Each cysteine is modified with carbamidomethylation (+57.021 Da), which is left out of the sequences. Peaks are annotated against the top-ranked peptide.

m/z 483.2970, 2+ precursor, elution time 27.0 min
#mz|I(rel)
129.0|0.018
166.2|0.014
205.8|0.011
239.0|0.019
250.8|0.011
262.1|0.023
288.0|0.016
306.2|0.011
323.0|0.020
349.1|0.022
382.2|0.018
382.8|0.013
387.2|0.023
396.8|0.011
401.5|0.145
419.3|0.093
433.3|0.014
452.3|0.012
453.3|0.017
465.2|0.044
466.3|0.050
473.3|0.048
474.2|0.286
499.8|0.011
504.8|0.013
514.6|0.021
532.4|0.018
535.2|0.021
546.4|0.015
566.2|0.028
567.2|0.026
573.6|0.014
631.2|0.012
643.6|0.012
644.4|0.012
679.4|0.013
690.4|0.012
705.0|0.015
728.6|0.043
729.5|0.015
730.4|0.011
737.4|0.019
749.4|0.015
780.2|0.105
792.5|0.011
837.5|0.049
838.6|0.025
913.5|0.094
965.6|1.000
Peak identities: 401.5 -> y3 | 514.6 -> y4 | 780.2 -> y6 | 837.5 -> y7 | 419.3 -> y7(2+) | 474.2 -> precursor-H2O(2+) | 838.6 -> y7 13C
Leading candidate: KGHELLLR
How sure: high
Precursor mass error: -2.4 ppm | Share of listed intensity explained: 28% | Bonds covered: 4 of 7 | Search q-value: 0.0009 | From protein: enoyl-CoA hydratase (dnm_055620, A0A975BPW0) | Protein positions: 455-462 | Neutral mass: 964.579 Da | Residues whose order the peaks leave open: H3-E4, L6-R8

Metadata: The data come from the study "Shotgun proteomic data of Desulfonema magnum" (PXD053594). Organism of origin: Desulfonema magnum str. Montpellier. Conditions of this sample: material: cells; medium: 4-hydroxybenzoate; extract: whole-cell lysate, in-solution tryptic digest (shotgun). Proteins were cut into peptides with trypsin. Note that the instrument was Bruker Daltonics amaZon series. Fragment tolerance: 0.5 m/z.